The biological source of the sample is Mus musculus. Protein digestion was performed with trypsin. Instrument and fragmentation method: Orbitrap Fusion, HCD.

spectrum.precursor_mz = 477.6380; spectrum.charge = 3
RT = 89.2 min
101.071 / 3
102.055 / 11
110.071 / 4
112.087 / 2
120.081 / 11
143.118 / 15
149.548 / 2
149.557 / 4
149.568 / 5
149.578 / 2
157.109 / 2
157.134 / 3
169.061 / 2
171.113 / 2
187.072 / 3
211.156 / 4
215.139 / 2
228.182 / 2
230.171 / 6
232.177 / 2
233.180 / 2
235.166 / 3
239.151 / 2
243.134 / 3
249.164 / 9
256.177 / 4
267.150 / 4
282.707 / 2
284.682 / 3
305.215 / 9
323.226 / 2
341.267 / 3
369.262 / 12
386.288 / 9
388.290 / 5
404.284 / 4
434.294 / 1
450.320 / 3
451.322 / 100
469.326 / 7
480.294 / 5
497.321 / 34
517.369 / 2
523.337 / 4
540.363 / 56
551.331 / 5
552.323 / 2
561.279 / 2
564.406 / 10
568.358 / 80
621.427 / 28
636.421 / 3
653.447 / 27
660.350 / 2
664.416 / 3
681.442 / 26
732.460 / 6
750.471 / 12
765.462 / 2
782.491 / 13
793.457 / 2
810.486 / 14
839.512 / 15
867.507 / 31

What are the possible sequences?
{"RVLQALEGLK[TMTpro]": "99%"}

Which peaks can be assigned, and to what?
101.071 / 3 imm(Q)
102.055 / 11 imm(E)
110.071 / 4 ?
112.087 / 2 imm(R-NH3)
120.081 / 11 b2-NH3^2+
143.118 / 15 int GL-CO
149.548 / 2 ?
149.557 / 4 ?
149.568 / 5 ?
149.578 / 2 ?
157.109 / 2 ?
157.134 / 3 ?
169.061 / 2 int EG-H2O
171.113 / 2 int GL
187.072 / 3 int EG
211.156 / 4 ?
215.139 / 2 int LE-CO
228.182 / 2 a2
230.171 / 6 ?
232.177 / 2 ?
233.180 / 2 ?
235.166 / 3 ?
239.151 / 2 b2-NH3
243.134 / 3 int LE
249.164 / 9 b4^2+
256.177 / 4 b2
267.150 / 4 ?
282.707 / 2 y2^2+
284.682 / 3 b5^2+
305.215 / 9 intact tag
323.226 / 2 ?
341.267 / 3 a3
369.262 / 12 b3
386.288 / 9 ?
388.290 / 5 ?
404.284 / 4 ?
434.294 / 1 y1-NH3
450.320 / 3 ?
451.322 / 100 y1
469.326 / 7 a4
480.294 / 5 b4-NH3
497.321 / 34 b4
517.369 / 2 ?
523.337 / 4 ?
540.363 / 56 a5
551.331 / 5 b5-NH3
552.323 / 2 ?
561.279 / 2 ?
564.406 / 10 y2
568.358 / 80 b5
621.427 / 28 y3
636.421 / 3 ?
653.447 / 27 a6
660.350 / 2 ?
664.416 / 3 b6-NH3
681.442 / 26 b6
732.460 / 6 y4-H2O
750.471 / 12 y4
765.462 / 2 ?
782.491 / 13 a7
793.457 / 2 b7-NH3
810.486 / 14 b7
839.512 / 15 a8
867.507 / 31 b8

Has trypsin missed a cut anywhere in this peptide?
1, located after R1.

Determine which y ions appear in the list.
y1, y2, y3 and y4.

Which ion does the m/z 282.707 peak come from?
Ion y2^2+ is the peak at m/z 282.707: the last 2 residues (LK), charge 2+.